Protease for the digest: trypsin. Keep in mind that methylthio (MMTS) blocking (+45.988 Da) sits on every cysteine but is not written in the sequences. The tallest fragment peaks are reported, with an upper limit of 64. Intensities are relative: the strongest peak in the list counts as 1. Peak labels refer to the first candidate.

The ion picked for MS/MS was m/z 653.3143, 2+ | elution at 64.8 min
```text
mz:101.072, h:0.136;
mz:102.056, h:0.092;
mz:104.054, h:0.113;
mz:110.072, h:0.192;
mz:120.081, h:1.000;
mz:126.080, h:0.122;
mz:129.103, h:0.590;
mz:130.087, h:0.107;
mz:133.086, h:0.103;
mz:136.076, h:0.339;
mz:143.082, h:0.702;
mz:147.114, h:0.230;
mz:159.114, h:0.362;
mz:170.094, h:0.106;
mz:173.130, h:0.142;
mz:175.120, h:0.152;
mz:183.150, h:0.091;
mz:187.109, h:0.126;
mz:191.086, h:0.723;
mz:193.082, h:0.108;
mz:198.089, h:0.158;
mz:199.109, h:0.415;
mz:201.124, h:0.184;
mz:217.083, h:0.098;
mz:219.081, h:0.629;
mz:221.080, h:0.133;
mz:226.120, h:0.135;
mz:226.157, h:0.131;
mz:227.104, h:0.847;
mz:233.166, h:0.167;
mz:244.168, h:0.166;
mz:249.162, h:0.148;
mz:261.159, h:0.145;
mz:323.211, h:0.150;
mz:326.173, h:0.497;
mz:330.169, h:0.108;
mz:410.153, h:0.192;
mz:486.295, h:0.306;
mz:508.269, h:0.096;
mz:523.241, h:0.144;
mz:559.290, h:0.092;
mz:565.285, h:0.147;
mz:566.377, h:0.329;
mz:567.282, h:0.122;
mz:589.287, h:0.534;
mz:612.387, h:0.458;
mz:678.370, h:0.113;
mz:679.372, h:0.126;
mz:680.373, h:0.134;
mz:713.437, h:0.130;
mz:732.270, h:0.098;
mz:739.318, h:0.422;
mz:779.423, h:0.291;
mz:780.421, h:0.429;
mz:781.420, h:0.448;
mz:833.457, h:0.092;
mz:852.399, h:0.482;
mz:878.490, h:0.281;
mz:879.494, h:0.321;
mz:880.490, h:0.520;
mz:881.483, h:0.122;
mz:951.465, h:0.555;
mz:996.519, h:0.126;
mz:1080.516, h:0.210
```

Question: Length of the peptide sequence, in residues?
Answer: The peptide is 12 residues long.

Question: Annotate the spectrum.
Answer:
m/z 147.11: y1 +K
m/z 261.16: y2 +N
m/z 410.15: y3 +C
m/z 523.24: y4 +I
m/z 739.32: y6 +SE
m/z 852.40: y7 +I
m/z 951.47: y8 +V
m/z 1080.52: y9 +E
m/z 589.29: y10(2+) +P
m/z 226.12: b3 +GAP
m/z 129.10: y1-H2O
m/z 130.09: y1-NH3
m/z 101.07: a2
m/z 102.06: imm(E)

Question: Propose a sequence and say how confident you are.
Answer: {"GAPEVISEICNK": 0.99}

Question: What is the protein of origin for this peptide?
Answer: Vacuolar cation-transporting ATPase YPK9 (YPK9, Q12697), residues 959 to 970.